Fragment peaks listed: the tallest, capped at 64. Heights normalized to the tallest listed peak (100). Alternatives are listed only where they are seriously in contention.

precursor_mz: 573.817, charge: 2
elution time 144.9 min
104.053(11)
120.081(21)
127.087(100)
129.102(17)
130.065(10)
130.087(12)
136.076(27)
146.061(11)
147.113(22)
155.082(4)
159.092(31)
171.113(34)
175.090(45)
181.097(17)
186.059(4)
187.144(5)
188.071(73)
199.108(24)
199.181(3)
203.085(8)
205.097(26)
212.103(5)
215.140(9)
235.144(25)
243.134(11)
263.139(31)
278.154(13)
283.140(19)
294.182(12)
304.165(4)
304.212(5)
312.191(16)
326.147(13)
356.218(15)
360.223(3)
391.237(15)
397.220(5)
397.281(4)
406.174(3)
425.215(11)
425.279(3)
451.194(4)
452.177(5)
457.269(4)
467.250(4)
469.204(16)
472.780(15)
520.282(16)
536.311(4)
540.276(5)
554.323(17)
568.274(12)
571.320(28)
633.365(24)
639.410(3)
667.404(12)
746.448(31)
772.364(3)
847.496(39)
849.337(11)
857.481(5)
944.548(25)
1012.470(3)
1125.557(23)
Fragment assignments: {"y1 +K": 147.113, "y2 +M": 278.154, "y3 +L": 391.237, "y4 +E": 520.282, "y5 +I": 633.365, "y6 +L": 746.448, "y7 +T": 847.496, "y8 +P": 944.548, "y8²⁺": 472.780, "b2 +AM": 203.085, "y1-H2O": 129.102, "y1-NH3": 130.087, "a2": 175.090, "int PTL-H2O": 294.182, "int PTL": 312.191, "int LIE": 356.218, "int PTLI": 425.279, "int TLIE": 457.269, "int PTLIE": 554.323, "int PTLIEL": 667.404, "M immonium": 104.053}
Peptide call: AMPTLIELMK - 0.99
Modified residues: none
Matched intensity: 36%
Backbone bonds with an ion: 8 of 9
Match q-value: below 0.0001
Source protein: Importin subunit beta-1 (KPNB1, Q14974)
Protein positions: 409-418
Precursor neutral mass: 1145.619 Da
Residues whose order the peaks leave open: A1-M2

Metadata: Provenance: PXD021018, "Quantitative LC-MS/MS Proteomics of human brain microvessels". The sample material stems from Homo sapiens. Recorded for this sample: material: brain microvessels; extract: tryptic peptides (FASP). Digest: trypsin. Fragmentation: HCD; instrument: Q Exactive HF.